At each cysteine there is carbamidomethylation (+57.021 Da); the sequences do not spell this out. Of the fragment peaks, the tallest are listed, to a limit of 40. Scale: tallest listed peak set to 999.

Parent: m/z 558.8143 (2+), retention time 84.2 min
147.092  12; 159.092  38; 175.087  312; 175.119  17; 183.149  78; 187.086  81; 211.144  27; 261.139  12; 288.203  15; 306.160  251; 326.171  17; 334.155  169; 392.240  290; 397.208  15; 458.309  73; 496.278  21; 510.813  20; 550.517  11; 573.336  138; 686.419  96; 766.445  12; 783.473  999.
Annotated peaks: 175.119 (y1) | 288.203 (y2) | 458.309 (y4) | 573.336 (y5) | 686.419 (y6) | 783.473 (y7) | 392.240 (y7++) | 334.155 (b2) | 766.445 (y7-NH3) | 306.160 (a2) | 183.149 (int PL-CO) | 211.144 (int PL) | 326.171 (int PLD) | 397.208 (int PLDA) | 496.278 (int PLDAV) | 159.092 (imm(W))
Best hit: FWPLDAVLR
Conf.: almost certain
Modifications: none; Formula: C55H81N13O12; Share of listed intensity explained: 83%; Source protein: non-specific serine/threonine protein kinase (TGME49_253440, S8FAN7); Position in protein: 963-971; Precursor neutral mass: 1115.614 Da; Order not fixed by the main ion series: F1-W2, A6-V7

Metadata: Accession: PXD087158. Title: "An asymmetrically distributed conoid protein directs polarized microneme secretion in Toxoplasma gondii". Organism: Toxoplasma gondii ME49. Experimental condition: extract: streptavidin enrichment of biotinylated proteins, in-gel tryptic digest. Digested with trypsin.